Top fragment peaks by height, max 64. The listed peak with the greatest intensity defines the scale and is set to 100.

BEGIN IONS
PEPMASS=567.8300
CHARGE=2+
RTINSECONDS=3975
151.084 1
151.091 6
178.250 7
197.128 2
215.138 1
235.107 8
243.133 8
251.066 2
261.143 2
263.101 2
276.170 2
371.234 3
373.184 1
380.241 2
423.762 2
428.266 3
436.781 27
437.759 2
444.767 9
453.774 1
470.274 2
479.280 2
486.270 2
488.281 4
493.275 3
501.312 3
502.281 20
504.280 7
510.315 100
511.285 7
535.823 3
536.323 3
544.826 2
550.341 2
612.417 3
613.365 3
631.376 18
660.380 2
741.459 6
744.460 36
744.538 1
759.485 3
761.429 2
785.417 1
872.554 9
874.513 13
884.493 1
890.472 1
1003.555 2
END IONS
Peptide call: DFKIRTIEL
Estimated probability: 0.99
PTMs: none
Molecular formula: C52H87N13O15
Precursor error: +0.9 ppm
Intensity explained: 79%
Backbone bonds with an ion: 8 of 8
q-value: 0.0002
Measured neutral mass: 1133.645 Da
Annotated peaks:
197.13	internal TI-H2O
215.14	internal TI
235.11	a(2)
243.13	y(2)-H2O
261.14	y(2)
263.10	b(2)
276.17	internal FK
373.18	b(3)-H2O
428.27	y(7)-NH3++
436.78	y(7)++
437.76	b(7)++
486.27	b(4)-H2O
493.28	b(8)-H2O++
501.31	y(8)-H2O++
502.28	b(8)++
504.28	b(4)
510.32	y(8)++
613.37	y(5)-H2O
631.38	y(5)
660.38	b(5)
744.46	y(6)
761.43	b(6)
872.55	y(7)
874.51	b(7)
1003.56	b(8)

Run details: The material is from Homo sapiens. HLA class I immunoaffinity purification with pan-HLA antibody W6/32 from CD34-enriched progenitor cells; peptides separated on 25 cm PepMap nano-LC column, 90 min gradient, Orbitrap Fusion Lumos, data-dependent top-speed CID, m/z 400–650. The sample: material: CD34-enriched hematopoietic progenitor cells from mobilized blood; clinical group: benign (no hematological malignancy); extract: HLA class I peptides (W6/32 immunoaffinity); method: nano-LC-MS/MS, Orbitrap Fusion Lumos, CID, positive. Undigested sample; no protease applied. Ions fragmented via CID.